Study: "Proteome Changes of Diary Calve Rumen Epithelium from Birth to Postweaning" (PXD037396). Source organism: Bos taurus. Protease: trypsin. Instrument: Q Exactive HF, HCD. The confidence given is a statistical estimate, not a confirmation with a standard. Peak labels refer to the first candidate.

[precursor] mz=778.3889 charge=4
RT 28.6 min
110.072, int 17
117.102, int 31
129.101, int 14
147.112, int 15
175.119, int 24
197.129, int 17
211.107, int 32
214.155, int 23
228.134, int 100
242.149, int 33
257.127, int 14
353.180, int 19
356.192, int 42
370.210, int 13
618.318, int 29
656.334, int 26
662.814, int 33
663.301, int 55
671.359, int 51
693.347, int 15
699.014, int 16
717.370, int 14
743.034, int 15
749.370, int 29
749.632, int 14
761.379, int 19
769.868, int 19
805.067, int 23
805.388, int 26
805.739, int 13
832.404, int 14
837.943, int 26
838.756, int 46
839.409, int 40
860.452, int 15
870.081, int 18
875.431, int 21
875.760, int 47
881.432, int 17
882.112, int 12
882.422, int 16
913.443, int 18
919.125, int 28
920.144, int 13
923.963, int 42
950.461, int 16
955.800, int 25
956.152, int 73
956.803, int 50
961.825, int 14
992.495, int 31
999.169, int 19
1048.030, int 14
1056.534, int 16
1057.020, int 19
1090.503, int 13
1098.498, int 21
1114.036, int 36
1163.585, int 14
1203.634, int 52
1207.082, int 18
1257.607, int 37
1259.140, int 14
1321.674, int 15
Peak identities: imm. H at 110.072 | y1 at 175.119 | b2-NH3 at 211.107 | internal QL-CO at 214.155 | b2 at 228.134 | internal QL at 242.149 | internal QQ at 257.127 | b3 at 356.192 | internal QQL at 370.210 | y5 at 618.318 | y19^3+ at 743.034 | y21^3+ at 805.067 | y14^2+ at 837.943 | y22^3+ at 838.756 | y7 at 860.452 | y23^3+ at 881.432 | y24^3+ at 919.125 | y16^2+ at 923.963 | y25^3+ at 961.825 | y17^2+ at 992.495 | y18-NH3^2+ at 1048.030 | y18^2+ at 1056.534 | y19^2+ at 1114.036 | y20^2+ at 1163.585 | y10 at 1203.634 | y21^2+ at 1207.082 | y22^2+ at 1257.607 | b12 at 1321.674
Sequence: VQQLQTSVDQHGDSLRN[+0.9840]TKNEISELNR
Posterior probability: 45%
Next best: VQQLQTSVDQHGDSLRNTKN[+0.9840]EISELNR, probability 45%
Same sequence; the site is what is uncertain.
Species: Bos taurus